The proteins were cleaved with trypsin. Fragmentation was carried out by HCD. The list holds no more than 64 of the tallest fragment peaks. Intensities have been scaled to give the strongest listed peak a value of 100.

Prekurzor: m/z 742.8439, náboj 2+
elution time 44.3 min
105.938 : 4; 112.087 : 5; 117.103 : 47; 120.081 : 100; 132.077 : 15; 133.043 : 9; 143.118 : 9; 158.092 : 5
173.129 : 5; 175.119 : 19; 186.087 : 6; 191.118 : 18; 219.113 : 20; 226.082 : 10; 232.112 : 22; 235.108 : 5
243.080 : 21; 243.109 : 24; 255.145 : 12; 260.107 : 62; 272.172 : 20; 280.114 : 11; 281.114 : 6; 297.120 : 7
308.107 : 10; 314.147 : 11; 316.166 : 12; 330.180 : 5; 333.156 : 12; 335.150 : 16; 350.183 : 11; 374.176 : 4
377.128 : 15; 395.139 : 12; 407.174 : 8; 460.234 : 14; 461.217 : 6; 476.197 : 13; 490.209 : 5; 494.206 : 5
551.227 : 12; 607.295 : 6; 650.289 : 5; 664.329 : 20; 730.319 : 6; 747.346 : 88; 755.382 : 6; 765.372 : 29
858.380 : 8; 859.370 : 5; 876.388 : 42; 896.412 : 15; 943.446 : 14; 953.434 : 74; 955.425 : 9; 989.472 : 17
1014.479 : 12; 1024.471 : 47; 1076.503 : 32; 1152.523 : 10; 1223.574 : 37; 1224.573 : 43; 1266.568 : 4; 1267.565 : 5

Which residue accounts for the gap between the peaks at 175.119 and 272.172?
Taking the difference yields 97.053, in agreement with proline (P), residue mass 97.053.

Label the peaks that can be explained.
y1 +R at 175.119; y2 +P at 272.172; y4 +GM at 460.234; y6 +GF at 664.329; y7 +T at 765.372; y8 +M at 896.412; y9 +G at 953.434; y10 +A at 1024.471; y11 +Q at 1152.523; y12 +N at 1266.568; b2 +FA at 219.113; b3 +N at 333.156; b4 +Q at 461.217; y1-NH3 at 158.092; y2-NH3 at 255.145; a2 at 191.118; int(AN) at 186.087; int(NQ) at 243.109; int(ANQ) at 314.147; immonium R-NH3 at 112.087; immonium F at 120.081; y12 13C at 1267.565

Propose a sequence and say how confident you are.
  FANQAGMTGFGMPR | confident
Probably mixed in: VC(cam)FSIEPVSEC(cam)R/2 at m/z 741.84, with b2 at 260.107; y2 at 335.150; b3 at 407.174; b4 at 494.206; y4 at 551.227; b5 at 607.295; y5 at 650.289; y6 at 747.346; y7 at 876.388; y8 at 989.472; y9 at 1076.503; y10 at 1223.574